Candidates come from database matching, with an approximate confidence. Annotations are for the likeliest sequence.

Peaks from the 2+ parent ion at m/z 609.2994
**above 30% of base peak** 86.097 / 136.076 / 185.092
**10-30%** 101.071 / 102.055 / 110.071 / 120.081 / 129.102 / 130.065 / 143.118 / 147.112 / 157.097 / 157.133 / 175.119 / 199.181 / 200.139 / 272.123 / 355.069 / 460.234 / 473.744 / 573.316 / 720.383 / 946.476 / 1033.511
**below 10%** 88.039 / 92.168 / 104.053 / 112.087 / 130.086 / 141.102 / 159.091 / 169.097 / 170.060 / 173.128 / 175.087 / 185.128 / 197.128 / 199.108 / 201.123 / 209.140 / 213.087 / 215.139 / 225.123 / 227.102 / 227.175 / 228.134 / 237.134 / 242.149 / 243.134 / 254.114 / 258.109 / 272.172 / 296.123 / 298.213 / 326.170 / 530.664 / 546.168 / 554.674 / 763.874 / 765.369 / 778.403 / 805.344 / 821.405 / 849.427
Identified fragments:
  86.097 immonium L/I
  102.055 immonium E
  104.053 immonium M
  112.087 immonium R-NH3
  120.081 immonium F
  157.097 a2
  175.119 y1
  185.092 b2
  199.108 internal PE-CO
  227.102 internal PE
  254.114 b3-H2O
  272.123 b3
  272.172 y2
  460.234 y4
  473.744 y8++
  573.316 y5
  720.383 y6
  849.427 y7
  946.476 y8
  1033.511 y9
Top hit: SPSPEFIGMPR
Probability: 99%
Chemical formula: C54H84N14O16S; Calculated monoisotopic mass: 1216.5910 Da; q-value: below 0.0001; Organism: Mus musculus; Residues whose order the peaks leave open: S1-P2, G8-M9

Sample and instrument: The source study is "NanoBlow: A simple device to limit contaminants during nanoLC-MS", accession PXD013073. Organism: Mus musculus. Sample details: material: brain tryptic digest; dose: 100 ng peptide injected. Protease for the digest: trypsin. Peptides were fragmented with HCD and the spectra were recorded on Q Exactive.